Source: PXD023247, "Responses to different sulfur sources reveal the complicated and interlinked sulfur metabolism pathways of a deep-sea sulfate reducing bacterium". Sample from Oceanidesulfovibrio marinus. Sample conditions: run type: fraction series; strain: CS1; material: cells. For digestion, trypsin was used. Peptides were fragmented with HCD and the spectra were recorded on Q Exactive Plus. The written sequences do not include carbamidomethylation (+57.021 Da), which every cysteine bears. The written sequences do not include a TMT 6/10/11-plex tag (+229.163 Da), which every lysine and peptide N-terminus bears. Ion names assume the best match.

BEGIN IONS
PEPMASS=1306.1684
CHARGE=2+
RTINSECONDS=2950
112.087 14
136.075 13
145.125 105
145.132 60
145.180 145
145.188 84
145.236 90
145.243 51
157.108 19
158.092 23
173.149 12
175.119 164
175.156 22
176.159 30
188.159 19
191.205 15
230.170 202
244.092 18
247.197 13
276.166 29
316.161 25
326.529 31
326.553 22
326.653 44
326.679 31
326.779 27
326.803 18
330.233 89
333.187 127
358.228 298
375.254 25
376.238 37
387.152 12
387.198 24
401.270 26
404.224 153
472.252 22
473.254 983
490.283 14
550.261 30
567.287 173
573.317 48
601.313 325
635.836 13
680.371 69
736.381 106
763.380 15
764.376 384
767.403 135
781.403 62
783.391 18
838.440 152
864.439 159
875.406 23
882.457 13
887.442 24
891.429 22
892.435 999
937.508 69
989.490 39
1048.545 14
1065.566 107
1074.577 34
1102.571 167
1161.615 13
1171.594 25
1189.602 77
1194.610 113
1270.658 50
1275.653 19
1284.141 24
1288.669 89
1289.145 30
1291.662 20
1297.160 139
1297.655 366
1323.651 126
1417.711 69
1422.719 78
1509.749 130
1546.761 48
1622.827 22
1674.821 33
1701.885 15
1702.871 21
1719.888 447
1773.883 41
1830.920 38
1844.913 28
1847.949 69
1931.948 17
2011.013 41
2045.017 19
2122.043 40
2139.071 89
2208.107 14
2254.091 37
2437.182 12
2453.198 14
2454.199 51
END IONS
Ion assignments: 892.435 = b(5) | 473.254 = b(2) | 1719.888 = y(16) | 764.376 = b(4) | 1297.655 = p-NH3^2+ | 601.313 = b(3) | 358.228 = b(1) | 230.170 = intact tag | 567.287 = y(5) | 1102.571 = b(7) | 175.119 = y(1) | 864.439 = a(5) | 404.224 = y(4) | 838.440 = y(8) | 1297.160 = p-H2O^2+ | 767.403 = y(7) | 1509.749 = y(14) | 333.187 = y(3) | 1323.651 = y(12) | 1194.610 = y(11) | 1065.566 = y(10) | 736.381 = a(4) | 330.233 = a(1) | 1288.669 = b(9) | 2139.071 = y(19) | 1422.719 = y(13) | 1189.602 = b(8) | 680.371 = y(6) | 937.508 = y(9) | 1417.711 = b(10) | 1847.949 = y(17) | 1270.658 = b(9)-H2O | 573.317 = a(3) | 1546.761 = b(11) | 2011.013 = y(18) | 1773.883 = b(13) | 2122.043 = y(19)-NH3 | 989.490 = b(6) | 1830.920 = y(17)-NH3 | 2254.091 = y(20) | 1074.577 = a(7) | 1674.821 = b(12) | 550.261 = y(5)-NH3 | 276.166 = y(2) | 1844.913 = b(14) | 316.161 = y(3)-NH3 | 1171.594 = b(8)-H2O | 387.198 = y(4)-NH3 | 875.406 = b(5)-NH3 | 158.092 = y(1)-NH3 | 1622.827 = y(15) | 1702.871 = y(16)-NH3 | 157.108 = y(1)-H2O | 2045.017 = b(16) | 244.092 = int DQ | 1931.948 = b(15) | 1701.885 = y(16)-H2O | 112.087 = imm(R-NH3) | 2208.107 = b(17) | 1048.545 = y(10)-NH3 | 1161.615 = a(8) | 136.075 = imm(Y) | 2437.182 = b(20) | 387.152 = int EEQ
Suggested sequence: QDQYQPLSVEEQVASLYAGTR [0.99]
PTMs: only the fixed ones
Chemical formula: C111[13C]4H180N29[15N]O39
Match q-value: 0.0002
Source protein: ATP synthase subunit alpha (atpA, A0A6P1ZNI9)
Residues: 422-442
Taxon: Oceanidesulfovibrio marinus
Precursor neutral mass: 2610.322 Da
Order not shown by the fragments: none